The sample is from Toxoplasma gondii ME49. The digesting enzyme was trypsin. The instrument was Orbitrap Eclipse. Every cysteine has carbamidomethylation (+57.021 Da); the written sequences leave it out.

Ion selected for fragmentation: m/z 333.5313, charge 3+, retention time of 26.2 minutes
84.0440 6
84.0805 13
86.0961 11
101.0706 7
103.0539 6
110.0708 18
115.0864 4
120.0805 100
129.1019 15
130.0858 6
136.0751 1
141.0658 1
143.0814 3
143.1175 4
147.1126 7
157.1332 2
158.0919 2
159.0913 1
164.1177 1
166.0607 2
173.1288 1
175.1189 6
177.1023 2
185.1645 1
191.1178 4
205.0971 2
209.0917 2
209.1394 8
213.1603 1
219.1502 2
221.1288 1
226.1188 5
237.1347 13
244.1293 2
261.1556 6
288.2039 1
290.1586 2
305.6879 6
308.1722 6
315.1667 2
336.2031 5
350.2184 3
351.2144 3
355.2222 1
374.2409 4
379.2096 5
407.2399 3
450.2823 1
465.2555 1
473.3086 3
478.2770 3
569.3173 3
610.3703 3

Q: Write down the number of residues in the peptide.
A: A total of 9 residues.

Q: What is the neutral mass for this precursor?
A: The calculation (m/z − 1.00728) × 3 returns 997.572 Da.

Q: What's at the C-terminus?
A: Lysine (K)

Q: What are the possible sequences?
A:
  FAAVHVINK 99%

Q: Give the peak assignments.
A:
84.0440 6 unknown
84.0805 13 K-NH3 immonium
86.0961 11 L/I immonium
101.0706 7 unknown
103.0539 6 unknown
110.0708 18 H immonium
115.0864 4 AA-CO internal
120.0805 100 F immonium
129.1019 15 y1-H2O+
130.0858 6 y1-NH3+
136.0751 1 unknown
141.0658 1 unknown
143.0814 3 AA internal
143.1175 4 unknown
147.1126 7 y1+
157.1332 2 unknown
158.0919 2 unknown
159.0913 1 unknown
164.1177 1 unknown
166.0607 2 unknown
173.1288 1 unknown
175.1189 6 unknown
177.1023 2 unknown
185.1645 1 VI-CO internal
191.1178 4 a2+
205.0971 2 unknown
209.0917 2 unknown
209.1394 8 VH-CO internal
213.1603 1 VI internal
219.1502 2 unknown
221.1288 1 unknown
226.1188 5 unknown
237.1347 13 VH internal
244.1293 2 y2-NH3+
261.1556 6 y2+
288.2039 1 unknown
290.1586 2 unknown
305.6879 6 y5++
308.1722 6 AVH internal
315.1667 2 unknown
336.2031 5 VHV internal
350.2184 3 HVI internal
351.2144 3 unknown
355.2222 1 y6++
374.2409 4 y3+
379.2096 5 AAVH internal
407.2399 3 AVHV internal
450.2823 1 unknown
465.2555 1 unknown
473.3086 3 y4+
478.2770 3 unknown
569.3173 3 unknown
610.3703 3 y5+

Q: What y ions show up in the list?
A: y1, y2, y3, y4, y5 and y6.

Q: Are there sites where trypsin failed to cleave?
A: None were missed.

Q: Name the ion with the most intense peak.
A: What appears at m/z 120.0805 is F immonium, namely the immonium ion of phenylalanine.

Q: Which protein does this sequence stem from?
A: Coatomer subunit gamma (TGME49_273370, A0A125YNC3), residues 358 to 366.